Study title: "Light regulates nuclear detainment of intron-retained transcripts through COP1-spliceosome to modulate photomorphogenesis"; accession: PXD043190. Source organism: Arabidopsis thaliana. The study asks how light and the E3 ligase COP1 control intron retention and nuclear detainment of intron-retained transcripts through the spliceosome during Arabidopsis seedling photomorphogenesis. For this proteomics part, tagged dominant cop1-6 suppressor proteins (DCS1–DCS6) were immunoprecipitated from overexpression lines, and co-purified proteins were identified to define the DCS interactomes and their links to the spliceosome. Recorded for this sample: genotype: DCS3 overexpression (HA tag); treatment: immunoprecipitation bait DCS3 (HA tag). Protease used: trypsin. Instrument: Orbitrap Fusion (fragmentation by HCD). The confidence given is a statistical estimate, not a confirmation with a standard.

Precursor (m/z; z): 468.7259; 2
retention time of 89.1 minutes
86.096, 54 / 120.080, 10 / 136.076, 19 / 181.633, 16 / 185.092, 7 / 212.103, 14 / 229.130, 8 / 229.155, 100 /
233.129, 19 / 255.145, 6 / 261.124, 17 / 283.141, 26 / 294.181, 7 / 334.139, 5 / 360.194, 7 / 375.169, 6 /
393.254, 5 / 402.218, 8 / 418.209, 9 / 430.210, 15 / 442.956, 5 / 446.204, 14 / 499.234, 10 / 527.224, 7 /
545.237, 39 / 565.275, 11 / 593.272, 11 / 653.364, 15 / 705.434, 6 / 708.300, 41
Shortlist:
1) YPGGAFDPL [0.98]
Modifications: none | Theoretical neutral mass: 935.4389 Da | Precursor mass error: -1.7 ppm | Neutral mass: 935.437 Da | Peptide ends: one end was not made by the enzyme
Peak annotations:
86.096, 54 L/I immonium / 120.080, 10 F immonium / 136.076, 19 Y immonium / 181.633, 16 none / 185.092, 7 none / 212.103, 14 internal PGG / 229.130, 8 none / 229.155, 100 y2 /
233.129, 19 a2 / 255.145, 6 none / 261.124, 17 b2 / 283.141, 26 internal PGGA / 294.181, 7 none / 334.139, 5 internal AFD / 360.194, 7 none / 375.169, 6 b4 /
393.254, 5 none / 402.218, 8 none / 418.209, 9 a5 / 430.210, 15 internal PGGAF / 442.956, 5 none / 446.204, 14 b5 / 499.234, 10 none / 527.224, 7 none /
545.237, 39 internal PGGAFD / 565.275, 11 a6 / 593.272, 11 b6 / 653.364, 15 none / 705.434, 6 none / 708.300, 41 b7